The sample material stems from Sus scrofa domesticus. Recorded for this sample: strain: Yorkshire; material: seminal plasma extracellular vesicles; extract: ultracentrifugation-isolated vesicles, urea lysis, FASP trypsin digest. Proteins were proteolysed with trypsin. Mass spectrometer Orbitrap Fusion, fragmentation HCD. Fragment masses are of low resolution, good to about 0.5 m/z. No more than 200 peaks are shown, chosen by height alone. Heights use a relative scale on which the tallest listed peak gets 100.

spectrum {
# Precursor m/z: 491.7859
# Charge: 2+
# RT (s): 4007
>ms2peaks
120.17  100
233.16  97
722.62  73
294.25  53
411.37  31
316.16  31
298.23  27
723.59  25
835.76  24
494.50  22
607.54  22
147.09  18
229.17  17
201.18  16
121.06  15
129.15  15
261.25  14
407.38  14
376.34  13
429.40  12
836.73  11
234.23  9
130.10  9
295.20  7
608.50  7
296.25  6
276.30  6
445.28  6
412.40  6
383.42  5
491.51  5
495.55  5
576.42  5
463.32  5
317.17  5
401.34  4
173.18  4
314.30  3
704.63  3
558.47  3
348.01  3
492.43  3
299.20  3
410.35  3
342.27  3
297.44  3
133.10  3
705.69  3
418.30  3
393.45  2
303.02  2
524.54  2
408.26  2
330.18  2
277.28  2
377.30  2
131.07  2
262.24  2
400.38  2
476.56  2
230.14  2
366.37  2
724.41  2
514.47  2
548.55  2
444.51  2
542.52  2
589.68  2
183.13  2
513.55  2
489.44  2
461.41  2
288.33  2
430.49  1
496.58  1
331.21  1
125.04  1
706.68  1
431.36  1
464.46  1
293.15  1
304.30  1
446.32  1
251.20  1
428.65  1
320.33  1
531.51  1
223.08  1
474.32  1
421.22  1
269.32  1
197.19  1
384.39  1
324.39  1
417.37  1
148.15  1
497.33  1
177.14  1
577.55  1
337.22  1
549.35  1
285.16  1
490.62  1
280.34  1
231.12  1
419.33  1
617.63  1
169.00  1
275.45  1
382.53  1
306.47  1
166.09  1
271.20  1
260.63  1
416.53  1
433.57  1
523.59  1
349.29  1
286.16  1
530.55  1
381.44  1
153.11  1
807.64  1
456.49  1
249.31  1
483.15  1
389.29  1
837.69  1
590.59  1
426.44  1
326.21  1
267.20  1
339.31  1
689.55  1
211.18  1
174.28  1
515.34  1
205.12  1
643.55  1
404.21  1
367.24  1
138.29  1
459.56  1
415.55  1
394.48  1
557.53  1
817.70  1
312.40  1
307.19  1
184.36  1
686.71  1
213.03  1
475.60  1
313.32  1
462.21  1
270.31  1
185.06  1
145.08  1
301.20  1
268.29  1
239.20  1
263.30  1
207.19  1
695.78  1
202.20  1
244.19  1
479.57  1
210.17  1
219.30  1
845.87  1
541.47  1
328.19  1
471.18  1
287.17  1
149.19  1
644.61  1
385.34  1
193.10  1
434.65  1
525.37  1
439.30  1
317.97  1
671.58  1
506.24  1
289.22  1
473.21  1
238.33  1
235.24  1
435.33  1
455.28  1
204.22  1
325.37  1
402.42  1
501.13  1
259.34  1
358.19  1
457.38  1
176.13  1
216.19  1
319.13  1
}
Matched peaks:
  147.09 y1 +K
  294.25 y2 +F
  407.38 y3 +L
  494.50 y4 +S
  607.54 y5 +L
  722.62 y6 +D
  835.76 y7 +L
  261.25 b2 +FL
  376.34 b3 +D
  576.42 b5 +LS
  129.15 y1-H2O
  276.30 y2-H2O
  704.63 y6-H2O
  558.47 b5-H2O
  233.16 a2
  377.30 b3 13C
  408.26 y3 13C
  495.55 y4 13C
  577.55 b5 13C
  608.50 y5 13C
  723.59 y6 13C
Best candidate: FLDLSLFK 0.99
Calculated monoisotopic mass: 981.5535 Da; Share of listed intensity explained: 46%; Backbone bonds with an ion: 7 of 7; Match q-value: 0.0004; Precursor neutral mass: 981.557 Da